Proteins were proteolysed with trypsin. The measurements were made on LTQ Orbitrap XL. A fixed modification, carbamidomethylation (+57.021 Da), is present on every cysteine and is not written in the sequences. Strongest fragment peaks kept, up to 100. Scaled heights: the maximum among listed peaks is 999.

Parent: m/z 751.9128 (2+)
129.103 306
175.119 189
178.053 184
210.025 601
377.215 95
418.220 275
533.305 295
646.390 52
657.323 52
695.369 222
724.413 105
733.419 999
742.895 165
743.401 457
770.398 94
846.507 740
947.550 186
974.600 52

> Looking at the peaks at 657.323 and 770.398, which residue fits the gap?
The separation is 113.075, consistent with leucine or isoleucine (L/I) at residue mass 113.084.

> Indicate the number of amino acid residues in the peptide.
14 residues long.

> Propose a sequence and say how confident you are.
IGDENKLSLGVTTR
Probability: 0.99

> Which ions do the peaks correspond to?
175.119 is y1, 377.215 is y3, 533.305 is y5, 646.390 is y6, 657.323 is b6, 695.369 is y13++, 733.419 is y7, 743.401 is precursor-NH3++, 770.398 is b7, 846.507 is y8, 974.600 is y9

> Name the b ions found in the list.
b6 and b7.

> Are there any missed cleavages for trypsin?
1 (after K6).

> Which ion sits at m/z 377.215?
The ion y3 accounts for m/z 377.215: the last 3 residues (TTR), charge 1+.